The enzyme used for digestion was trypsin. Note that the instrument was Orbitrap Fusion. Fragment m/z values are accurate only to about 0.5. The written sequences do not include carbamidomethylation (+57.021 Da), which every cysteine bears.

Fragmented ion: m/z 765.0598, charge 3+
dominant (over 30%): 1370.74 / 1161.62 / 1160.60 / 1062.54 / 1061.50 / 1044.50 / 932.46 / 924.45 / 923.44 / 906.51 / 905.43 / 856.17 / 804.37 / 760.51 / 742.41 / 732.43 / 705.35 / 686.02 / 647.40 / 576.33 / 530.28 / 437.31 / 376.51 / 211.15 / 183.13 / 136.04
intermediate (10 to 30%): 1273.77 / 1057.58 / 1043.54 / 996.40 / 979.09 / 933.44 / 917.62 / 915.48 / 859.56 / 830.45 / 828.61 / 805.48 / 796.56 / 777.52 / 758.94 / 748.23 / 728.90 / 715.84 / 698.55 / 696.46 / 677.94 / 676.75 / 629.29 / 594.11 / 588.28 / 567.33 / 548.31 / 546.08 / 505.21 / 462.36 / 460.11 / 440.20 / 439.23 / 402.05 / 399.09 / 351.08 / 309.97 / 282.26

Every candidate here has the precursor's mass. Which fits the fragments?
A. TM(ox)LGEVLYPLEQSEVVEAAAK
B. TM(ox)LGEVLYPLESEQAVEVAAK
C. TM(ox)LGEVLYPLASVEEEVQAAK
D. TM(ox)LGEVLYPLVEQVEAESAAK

It's D: TM(ox)LGEVLYPLVEQVEAESAAK. How many b and y ions does each candidate match? 9 for A, 8 for B, 8 for C and 15 for D.

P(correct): 99%
Fragment annotation: 505.21 is y5, 576.33 is y6, 705.35 is y7, 804.37 is y8, 932.46 is y9, 1061.50 is y10, 1160.60 is y11, 1273.77 is y12, 1370.74 is y13, 686.02 is y13 2+, 548.31 is b5, 647.40 is b6, 760.51 is b7, 923.44 is b8, 462.36 is b8 2+, 567.33 is b10 2+, 859.56 is b15 2+, 915.48 is y9-NH3, 1043.54 is y10-H2O, 530.28 is b5-H2O, 629.29 is b6-H2O, 742.41 is b7-H2O, 905.43 is b8-H2O, 136.04 is Imm-Y, 805.48 is y8 isotope, 924.45 is b8 isotope, 933.44 is y9 isotope, 1062.54 is y10 isotope